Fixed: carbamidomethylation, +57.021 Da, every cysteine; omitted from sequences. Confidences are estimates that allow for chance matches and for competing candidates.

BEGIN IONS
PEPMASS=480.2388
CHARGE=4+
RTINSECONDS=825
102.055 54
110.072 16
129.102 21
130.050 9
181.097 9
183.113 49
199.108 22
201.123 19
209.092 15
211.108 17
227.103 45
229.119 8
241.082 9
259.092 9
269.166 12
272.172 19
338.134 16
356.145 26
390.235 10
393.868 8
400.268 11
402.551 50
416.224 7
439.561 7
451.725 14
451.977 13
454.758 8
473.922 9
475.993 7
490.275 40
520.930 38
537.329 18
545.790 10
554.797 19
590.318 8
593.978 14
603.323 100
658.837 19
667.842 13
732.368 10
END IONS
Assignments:
y2 +PR: 272.172
y3 +K: 400.268
y4 +H: 537.329
y4++: 269.166
y6++ +NK: 390.235
y7++ +E: 454.758
y8++ +A: 490.275
y9++ +E: 554.797
y10++ +P: 603.323
y10+++: 402.551
y11++ +E: 667.842
y12++ +E: 732.368
y13+++ +P: 520.930
b2 +EV: 229.119
y9-H2O++: 545.790
y11-H2O++: 658.837
b2-H2O: 211.108
a1: 102.055
a2: 201.123
int EP-CO: 199.108
int EP-H2O: 209.092
int EP: 227.103
int EE-H2O: 241.082
int EE: 259.092
int EPE-H2O: 338.134
int EPE: 356.145
immonium H: 110.072
ID: EVEPEEPEAENKHKPR
Estimated probability: 0.99
Other contenders: none
Mods: none | Calculated mass: 1916.9228 Da | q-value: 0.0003 | Protein: Lon protease homolog, mitochondrial (LONP1, P36776) | Residues: 221-236 | Peptide ends: one end was not made by the enzyme

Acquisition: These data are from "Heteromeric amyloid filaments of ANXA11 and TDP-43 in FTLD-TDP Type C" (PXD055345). Sample from Homo sapiens. Recorded for this sample: material: prefrontal cortex, sarkosyl-insoluble filament extract; clinical group: FTLD-TDP type C; extract: sarkosyl-insoluble, chymotrypsin digest; fraction: 1. Digestion protease: chymotrypsin. Instrument and fragmentation method: Q Exactive Plus, HCD.